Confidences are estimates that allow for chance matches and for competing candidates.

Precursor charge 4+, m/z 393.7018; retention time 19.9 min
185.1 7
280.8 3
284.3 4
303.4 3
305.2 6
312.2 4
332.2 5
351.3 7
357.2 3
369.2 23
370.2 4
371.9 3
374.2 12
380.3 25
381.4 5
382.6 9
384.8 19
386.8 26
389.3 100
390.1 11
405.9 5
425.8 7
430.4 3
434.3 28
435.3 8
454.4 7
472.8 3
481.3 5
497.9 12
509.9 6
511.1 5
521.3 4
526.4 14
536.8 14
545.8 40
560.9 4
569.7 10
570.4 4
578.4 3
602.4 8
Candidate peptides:
#1 [+304.2071]-ESGSGHSSGLGHR [99%]
Elemental formula: C57[13C]7H103N21[15N]2O23
Error: +0.5 ppm
Share of listed intensity explained: 67%
Cleavages seen: 9 of 12
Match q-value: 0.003
Assignments:
* 312.2 = y2
* 357.2 = y7(2+)
* 369.2 = y3
* 370.2 = y3 isotope
* 380.3 = y12(3+)
* 389.3 = parent-H2O(4+)
* 425.8 = y8(2+)
* 430.4 = b6(2+)
* 434.3 = b1
* 435.3 = b1 isotope
* 454.4 = y9(2+)
* 497.9 = y10(2+)
* 526.4 = y11(2+)
* 536.8 = b9-H2O(2+)
* 545.8 = b9(2+)
* 569.7 = y12(2+)
* 578.4 = b3
* 602.4 = b10(2+)

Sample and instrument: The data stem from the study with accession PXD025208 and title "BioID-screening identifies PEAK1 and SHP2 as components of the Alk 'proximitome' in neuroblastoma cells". Source species: Homo sapiens. The proteins were cleaved with trypsin. Fragmentation: CID; instrument: Orbitrap Fusion Lumos. Low-resolution MS/MS; allow 0.5 m/z on fragment masses.